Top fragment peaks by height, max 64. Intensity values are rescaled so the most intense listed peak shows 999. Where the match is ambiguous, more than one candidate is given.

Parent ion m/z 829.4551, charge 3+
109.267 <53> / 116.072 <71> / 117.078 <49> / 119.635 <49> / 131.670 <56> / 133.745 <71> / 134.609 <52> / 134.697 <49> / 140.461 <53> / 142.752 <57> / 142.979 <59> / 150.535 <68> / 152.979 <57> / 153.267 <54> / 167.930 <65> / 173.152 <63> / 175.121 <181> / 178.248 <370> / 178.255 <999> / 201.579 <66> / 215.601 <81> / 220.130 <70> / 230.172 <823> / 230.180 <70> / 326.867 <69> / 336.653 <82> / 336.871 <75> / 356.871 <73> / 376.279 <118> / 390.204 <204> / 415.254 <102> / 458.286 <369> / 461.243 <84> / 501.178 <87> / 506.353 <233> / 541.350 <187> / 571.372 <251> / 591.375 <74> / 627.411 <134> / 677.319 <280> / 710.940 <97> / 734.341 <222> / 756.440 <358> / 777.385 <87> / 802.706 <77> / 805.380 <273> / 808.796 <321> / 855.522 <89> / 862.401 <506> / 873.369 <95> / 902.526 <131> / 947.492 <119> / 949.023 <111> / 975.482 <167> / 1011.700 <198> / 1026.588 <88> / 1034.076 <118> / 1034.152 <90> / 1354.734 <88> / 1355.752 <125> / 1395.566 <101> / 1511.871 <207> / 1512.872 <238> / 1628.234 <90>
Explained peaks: 175.121 (y1), 541.350 (y5), 1011.700 (y7), 506.353 (y7++), 1511.871 (y12), 756.440 (y12++), 390.204 (b1), 461.243 (b2), 677.319 (b4), 734.341 (b5), 805.380 (b6), 862.401 (b7), 975.482 (b8), 777.385 (a6), 947.492 (a8), 501.178 (int(PGAC(+57.02)D)), 230.172 (intact tag), 1512.872 (y12 iso1)
Candidate: (+229.16)-C(+57.02)ATDGAGIPGAC(+57.02)DIK(+229.16)PIGVR (99%)
Modified residues: a TMT 6/10/11-plex tag on the N-terminus, carbamidomethylation on C1, carbamidomethylation on C12 and a TMT 6/10/11-plex tag on K15
Chemical formula: C100[13C]8H182N28[15N]2O32S2
Monoisotopic mass: 2485.3187 Da
Mass error: +10.0 ppm
Bond coverage: 10 of 19
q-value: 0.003
Protein: Hydrogenase (NiFe) small subunit HydA (Dhaf_2743, B8FWF7)
Location: 155-174
Taxon: Desulfitobacterium hafniense
Measured neutral mass: 2485.343 Da
Termini: one end was not made by the enzyme

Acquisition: Organism: Desulfitobacterium hafniense DCB-2. Experimental condition: strain: DCB-2; material: cells; extract: OFF-Gel peptide fraction; fraction: 06. Protease: trypsin. MS/MS on Orbitrap Fusion Lumos, fragmentation by HCD.